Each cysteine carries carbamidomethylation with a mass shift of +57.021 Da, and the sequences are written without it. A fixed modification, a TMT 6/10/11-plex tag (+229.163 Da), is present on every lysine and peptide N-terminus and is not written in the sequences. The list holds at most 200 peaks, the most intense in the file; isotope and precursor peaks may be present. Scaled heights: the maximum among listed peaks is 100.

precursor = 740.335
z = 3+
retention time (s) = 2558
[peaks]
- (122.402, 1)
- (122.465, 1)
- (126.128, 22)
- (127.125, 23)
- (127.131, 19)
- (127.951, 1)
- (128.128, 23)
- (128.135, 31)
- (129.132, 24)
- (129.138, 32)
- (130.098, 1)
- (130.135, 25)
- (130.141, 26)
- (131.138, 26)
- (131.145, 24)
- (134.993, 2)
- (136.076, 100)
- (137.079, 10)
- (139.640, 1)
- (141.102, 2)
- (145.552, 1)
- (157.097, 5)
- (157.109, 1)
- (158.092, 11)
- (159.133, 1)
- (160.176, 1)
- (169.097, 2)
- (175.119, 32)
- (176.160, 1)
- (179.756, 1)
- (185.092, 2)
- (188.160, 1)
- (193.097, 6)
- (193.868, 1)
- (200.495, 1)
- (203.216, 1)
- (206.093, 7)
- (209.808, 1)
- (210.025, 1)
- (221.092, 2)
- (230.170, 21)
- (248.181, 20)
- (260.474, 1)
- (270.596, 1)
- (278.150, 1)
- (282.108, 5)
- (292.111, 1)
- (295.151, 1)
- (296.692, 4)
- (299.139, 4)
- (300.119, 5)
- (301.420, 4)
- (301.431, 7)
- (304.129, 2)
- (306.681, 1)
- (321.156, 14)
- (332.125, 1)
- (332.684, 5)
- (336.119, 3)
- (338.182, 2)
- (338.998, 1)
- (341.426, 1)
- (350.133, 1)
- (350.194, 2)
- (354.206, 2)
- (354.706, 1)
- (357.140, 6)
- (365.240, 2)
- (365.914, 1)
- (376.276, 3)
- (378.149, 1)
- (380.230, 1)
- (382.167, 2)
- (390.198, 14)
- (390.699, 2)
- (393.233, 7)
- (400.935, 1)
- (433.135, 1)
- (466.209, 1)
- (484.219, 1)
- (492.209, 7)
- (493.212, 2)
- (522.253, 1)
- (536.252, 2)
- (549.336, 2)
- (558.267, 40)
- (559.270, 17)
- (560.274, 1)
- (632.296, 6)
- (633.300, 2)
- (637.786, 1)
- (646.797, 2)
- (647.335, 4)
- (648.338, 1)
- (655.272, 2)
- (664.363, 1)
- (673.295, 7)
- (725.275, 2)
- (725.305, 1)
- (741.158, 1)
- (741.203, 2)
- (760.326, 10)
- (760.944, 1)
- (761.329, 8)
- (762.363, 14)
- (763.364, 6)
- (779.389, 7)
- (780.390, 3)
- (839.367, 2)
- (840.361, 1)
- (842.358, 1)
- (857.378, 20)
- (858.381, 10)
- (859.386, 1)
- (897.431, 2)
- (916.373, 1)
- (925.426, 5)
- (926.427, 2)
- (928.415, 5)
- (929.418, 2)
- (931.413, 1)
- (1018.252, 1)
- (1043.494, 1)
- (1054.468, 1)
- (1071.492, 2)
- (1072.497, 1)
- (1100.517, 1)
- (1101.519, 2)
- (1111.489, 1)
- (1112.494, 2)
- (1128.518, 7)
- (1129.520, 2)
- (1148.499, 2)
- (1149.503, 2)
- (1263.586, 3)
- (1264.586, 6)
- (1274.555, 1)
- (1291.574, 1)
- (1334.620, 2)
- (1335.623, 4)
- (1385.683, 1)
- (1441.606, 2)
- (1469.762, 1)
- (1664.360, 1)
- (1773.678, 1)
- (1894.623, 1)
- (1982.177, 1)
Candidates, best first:
1. YRDN(+0.98)YEGYAPSDGYYR (confidence 0.99)
PTMs: deamidation on N4
Formula: C97[13C]4H136N23[15N]O33
Explained intensity: 82%
Cleavages seen: 13 of 15
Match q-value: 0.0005
Protein: Synaptic vesicle glycoprotein 2B (Sv2b, Q8BG39)
Position in protein: 6-21
Protein's organism: Mus musculus
Labelled peaks: {"175.119": "y1", "338.182": "y2", "558.267": "y4", "673.295": "y5", "760.326": "y6", "857.378": "y7", "928.415": "y8", "1148.499": "y10", "393.233": "b1", "549.336": "b2", "664.363": "b3", "332.684": "b3^2+", "779.389": "b4", "390.198": "b4^2+", "1071.492": "b6", "536.252": "b6^2+", "1128.518": "b7", "1291.574": "b8", "157.109": "y1-H2O", "158.092": "y1-NH3", "321.156": "y2-NH3", "484.219": "y3-NH3", "839.367": "y7-H2O", "647.335": "b3-NH3", "762.363": "b4-NH3", "925.426": "b5-NH3", "1054.468": "b6-NH3", "1111.489": "b7-NH3", "1274.555": "b8-NH3", "637.786": "b8-NH3^2+", "365.240": "a1", "1043.494": "a6", "1100.517": "a7", "1263.586": "a8", "141.102": "int. AP-CO", "157.097": "int. PS-CO", "169.097": "int. AP", "185.092": "int. PS", "193.097": "int. GY-CO", "221.092": "int. GY", "282.108": "int. PSD-H2O", "300.119": "int. PSD", "332.125": "int. YEG-H2O", "336.119": "int. DGY", "350.133": "int. YEG", "357.140": "int. PSDG", "136.076": "imm Y", "230.170": "cleaved tag", "126.128": "reporter ion", "127.125": "reporter ion", "127.131": "reporter ion", "128.128": "reporter ion", "128.135": "reporter ion", "129.132": "reporter ion", "129.138": "reporter ion", "130.135": "reporter ion", "130.141": "reporter ion", "131.138": "reporter ion", "131.145": "reporter ion", "137.079": "imm Y 13C", "390.699": "b4^2+ 13C", "559.270": "y4 13C", "560.274": "y4 13C2", "648.338": "b3-NH3 13C", "761.329": "y6 13C", "763.364": "b4-NH3 13C", "780.390": "b4 13C", "858.381": "y7 13C", "859.386": "y7 13C2", "926.427": "b5-NH3 13C", "929.418": "y8 13C", "1072.497": "b6 13C", "1129.520": "b7 13C", "1149.503": "y10 13C"}

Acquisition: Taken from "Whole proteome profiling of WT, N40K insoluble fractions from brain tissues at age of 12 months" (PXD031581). The sample was obtained from Mus musculus. Protease for the digest: trypsin. Instrument = Q Exactive HF; fragmentation = HCD.